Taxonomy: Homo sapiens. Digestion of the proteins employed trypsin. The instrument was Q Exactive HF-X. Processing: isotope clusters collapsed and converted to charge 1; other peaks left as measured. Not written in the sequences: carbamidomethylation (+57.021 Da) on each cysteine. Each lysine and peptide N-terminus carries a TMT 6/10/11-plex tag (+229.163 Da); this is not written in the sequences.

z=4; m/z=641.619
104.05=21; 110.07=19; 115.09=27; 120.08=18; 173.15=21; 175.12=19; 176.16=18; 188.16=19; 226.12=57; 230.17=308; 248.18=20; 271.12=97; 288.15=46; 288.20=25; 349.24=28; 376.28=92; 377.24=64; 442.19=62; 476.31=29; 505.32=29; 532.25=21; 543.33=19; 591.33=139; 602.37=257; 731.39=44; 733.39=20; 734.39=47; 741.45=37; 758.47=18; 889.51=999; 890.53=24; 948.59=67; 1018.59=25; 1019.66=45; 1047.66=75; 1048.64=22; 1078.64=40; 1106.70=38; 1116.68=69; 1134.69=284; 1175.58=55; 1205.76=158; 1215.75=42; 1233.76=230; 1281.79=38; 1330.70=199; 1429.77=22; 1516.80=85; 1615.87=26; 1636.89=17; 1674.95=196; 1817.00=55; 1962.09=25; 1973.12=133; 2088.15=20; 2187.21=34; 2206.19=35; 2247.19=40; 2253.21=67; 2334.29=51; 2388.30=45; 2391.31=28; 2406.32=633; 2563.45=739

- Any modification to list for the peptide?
  None.

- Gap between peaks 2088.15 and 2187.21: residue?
  Peak-to-peak difference 99.06; matches valine (V), residue mass 99.07.

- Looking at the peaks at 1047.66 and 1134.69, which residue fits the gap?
  The separation is 87.03, consistent with serine (S) at residue mass 87.03.

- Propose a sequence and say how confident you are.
  FVDKVSVPQTDMRPEK (prob. 99%)

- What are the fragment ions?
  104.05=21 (imm. M); 110.07=19 (unknown); 115.09=27 (unknown); 120.08=18 (imm. F); 173.15=21 (unknown); 175.12=19 (unknown); 176.16=18 (unknown); 188.16=19 (unknown); 226.12=57 (PQ internal); 230.17=308 (tag ion); 248.18=20 (unknown); 271.12=97 (unknown); 288.15=46 (MR internal); 288.20=25 (unknown); 349.24=28 (a(1)); 376.28=92 (y(1)); 377.24=64 (b(1)); 442.19=62 (PQTD internal); 476.31=29 (b(2)); 505.32=29 (y(2)); 532.25=21 (unknown); 543.33=19 (unknown); 591.33=139 (b(3)); 602.37=257 (y(3)); 731.39=44 (unknown); 733.39=20 (unknown); 734.39=47 (unknown); 741.45=37 (y(4)-NH3); 758.47=18 (y(4)); 889.51=999 (y(5)); 890.53=24 (unknown); 948.59=67 (b(4)); 1018.59=25 (unknown); 1019.66=45 (a(5)); 1047.66=75 (b(5)); 1048.64=22 (unknown); 1078.64=40 (unknown); 1106.70=38 (a(6)); 1116.68=69 (b(6)-H2O); 1134.69=284 (b(6)); 1175.58=55 (unknown); 1205.76=158 (a(7)); 1215.75=42 (b(7)-H2O); 1233.76=230 (b(7)); 1281.79=38 (unknown); 1330.70=199 (y(9)); 1429.77=22 (y(10)); 1516.80=85 (y(11)); 1615.87=26 (y(12)); 1636.89=17 (unknown); 1674.95=196 (b(11)); 1817.00=55 (unknown); 1962.09=25 (b(13)); 1973.12=133 (y(13)); 2088.15=20 (y(14)); 2187.21=34 (y(15)); 2206.19=35 (unknown); 2247.19=40 (unknown); 2253.21=67 (unknown); 2334.29=51 (unknown); 2388.30=45 (unknown); 2391.31=28 (unknown); 2406.32=633 (unknown); 2563.45=739 (parent)

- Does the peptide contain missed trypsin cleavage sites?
  missed=1; after K4.

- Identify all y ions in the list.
  y1, y2, y3, y4, y5, y9, y10, y11, y12, y13, y14 and y15.